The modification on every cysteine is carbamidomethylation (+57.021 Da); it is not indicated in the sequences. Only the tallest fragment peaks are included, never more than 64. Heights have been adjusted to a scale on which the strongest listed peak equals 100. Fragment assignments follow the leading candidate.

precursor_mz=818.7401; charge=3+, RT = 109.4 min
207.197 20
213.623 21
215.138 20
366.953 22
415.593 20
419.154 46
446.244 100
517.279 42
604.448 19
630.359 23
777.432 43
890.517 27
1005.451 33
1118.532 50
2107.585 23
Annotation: 446.24 -> y4; 777.43 -> y7; 517.28 -> y5; 890.52 -> y8; 630.36 -> y6; 215.14 -> int IT
Peptide: VAEMFGADAITTNNELFIAPMAK
Confidence: possible
Also possible: nothing close
Precursor neutral mass: 2453.198 Da

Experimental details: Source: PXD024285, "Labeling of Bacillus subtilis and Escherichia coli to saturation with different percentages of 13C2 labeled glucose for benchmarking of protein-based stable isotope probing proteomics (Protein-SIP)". Species listed for the study: Escherichia coli and Bacillus subtilis subsp. subtilis 6051-HGW. The digestion used trypsin. Spectra were acquired by HCD fragmentation; the instrument was Q Exactive Plus.